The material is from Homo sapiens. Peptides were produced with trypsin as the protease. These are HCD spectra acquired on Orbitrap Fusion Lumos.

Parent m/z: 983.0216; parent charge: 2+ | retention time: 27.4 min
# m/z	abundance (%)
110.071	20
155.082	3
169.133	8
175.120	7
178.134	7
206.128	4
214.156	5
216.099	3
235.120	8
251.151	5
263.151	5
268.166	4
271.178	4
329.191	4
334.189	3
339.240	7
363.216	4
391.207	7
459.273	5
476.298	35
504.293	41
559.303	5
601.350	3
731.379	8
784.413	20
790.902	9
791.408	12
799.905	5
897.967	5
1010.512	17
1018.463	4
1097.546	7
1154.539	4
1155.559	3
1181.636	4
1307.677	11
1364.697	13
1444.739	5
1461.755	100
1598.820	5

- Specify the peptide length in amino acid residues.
  The peptide is 19 residues long.

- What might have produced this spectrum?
  LGPVHPGPLSPEPQPMGVR
Confidence: 99%

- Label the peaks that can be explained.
  y14 (1461.755), b5 (504.293), a5 (476.298), y7 (784.413), imm. H (110.071), y9 (1010.512), y13 (1364.697), y15-NH3^2+ (791.408), y12 (1307.677), y15-H2O^2+ (790.902), y14^2+ (731.379), int. HP (235.120), int. GPVH (391.207), y1 (175.120), y10 (1097.546), y14-NH3 (1444.739), y5 (559.303), y15^2+ (799.905), y15 (1598.820), y17^2+ (897.967), b3 (268.166), b12 (1181.636), int. PVH (334.189), int. GP (155.082), b6 (601.350)

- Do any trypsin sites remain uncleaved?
  No site was missed.